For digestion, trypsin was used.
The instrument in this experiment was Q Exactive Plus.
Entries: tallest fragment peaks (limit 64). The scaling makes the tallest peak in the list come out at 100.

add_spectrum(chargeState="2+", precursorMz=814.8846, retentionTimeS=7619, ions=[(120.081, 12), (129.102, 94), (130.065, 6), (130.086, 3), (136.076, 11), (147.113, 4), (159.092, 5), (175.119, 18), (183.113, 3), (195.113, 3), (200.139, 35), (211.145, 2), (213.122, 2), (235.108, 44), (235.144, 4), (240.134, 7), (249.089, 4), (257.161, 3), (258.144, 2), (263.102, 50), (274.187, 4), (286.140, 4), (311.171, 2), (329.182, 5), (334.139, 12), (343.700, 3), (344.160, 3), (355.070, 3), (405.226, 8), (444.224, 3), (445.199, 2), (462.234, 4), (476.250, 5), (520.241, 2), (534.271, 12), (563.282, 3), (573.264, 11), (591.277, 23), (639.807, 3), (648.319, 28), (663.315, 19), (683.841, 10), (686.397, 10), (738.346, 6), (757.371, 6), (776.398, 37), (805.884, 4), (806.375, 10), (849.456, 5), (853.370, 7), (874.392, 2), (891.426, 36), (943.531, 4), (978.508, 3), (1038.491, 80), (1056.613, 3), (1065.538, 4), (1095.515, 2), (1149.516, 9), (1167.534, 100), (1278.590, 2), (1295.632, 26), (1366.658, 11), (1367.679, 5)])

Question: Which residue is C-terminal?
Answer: Arginine (R).

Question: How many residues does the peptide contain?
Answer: 13 residues in total.

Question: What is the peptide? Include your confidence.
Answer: DFAKEFDIEEMVR
Reliability: almost certain

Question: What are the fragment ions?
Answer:
mz,ion
175.119,y1
274.187,y2
405.226,y3
534.271,y4
663.315,y5
776.398,y6
891.426,y7
1038.491,y8
1167.534,y9
1295.632,y10
648.319,y10++
1366.658,y11
683.841,y11++
757.371,y12++
263.102,b2
334.139,b3
462.234,b4
591.277,b5
738.346,b6
853.370,b7
257.161,y2-NH3
874.392,y7-NH3
1149.516,y9-H2O
639.807,y10-NH3++
444.224,b4-H2O
573.264,b5-H2O
235.108,a2
563.282,a5
805.884,parent-H2O++
806.375,parent-NH3++
200.139,internal AK
240.134,internal KE-H2O
258.144,internal KE
311.171,internal AKE-H2O
329.182,internal AKE
476.250,internal FAKE
520.241,internal KEFD
120.081,F immonium

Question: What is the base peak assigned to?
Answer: Peak at m/z 1167.534, assigned y9: the last 9 residues (EFDIEEMVR), charge 1+.